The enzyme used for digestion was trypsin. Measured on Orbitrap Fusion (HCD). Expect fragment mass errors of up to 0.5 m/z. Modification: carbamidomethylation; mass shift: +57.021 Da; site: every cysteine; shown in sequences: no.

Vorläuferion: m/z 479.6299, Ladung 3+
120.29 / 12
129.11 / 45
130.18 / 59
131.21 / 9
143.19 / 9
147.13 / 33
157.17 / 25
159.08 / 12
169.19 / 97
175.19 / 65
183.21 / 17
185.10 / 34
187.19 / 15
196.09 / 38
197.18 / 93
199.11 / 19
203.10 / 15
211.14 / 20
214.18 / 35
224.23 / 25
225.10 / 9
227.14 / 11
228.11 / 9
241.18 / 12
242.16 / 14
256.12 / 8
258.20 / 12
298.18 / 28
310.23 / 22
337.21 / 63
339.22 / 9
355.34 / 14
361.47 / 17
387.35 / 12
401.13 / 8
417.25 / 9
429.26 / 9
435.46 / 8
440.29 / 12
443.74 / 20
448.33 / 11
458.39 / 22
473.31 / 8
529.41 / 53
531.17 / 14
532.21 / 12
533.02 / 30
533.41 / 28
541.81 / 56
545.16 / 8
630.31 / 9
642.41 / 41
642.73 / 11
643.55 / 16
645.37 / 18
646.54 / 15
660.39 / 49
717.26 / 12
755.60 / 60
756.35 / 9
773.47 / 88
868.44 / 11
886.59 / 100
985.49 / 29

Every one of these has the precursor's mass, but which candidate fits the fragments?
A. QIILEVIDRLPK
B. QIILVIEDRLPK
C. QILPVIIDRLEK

C = QILPVIIDRLEK.

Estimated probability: 99%
Identified fragments: y1-H2O at 129.11, y1 at 147.13, a2 at 214.18, b2-H2O at 224.23, b2 at 242.16, y2-H2O at 258.20, b3-H2O at 337.21, b3 at 355.34, y6^2 at 387.35, y7^2 at 443.74, y9-H2O^2 at 533.02, y9^2 at 541.81, y4 at 545.16, y5-H2O at 642.41, y5 at 660.39, y6 at 773.47, y7 at 886.59, y8 at 985.49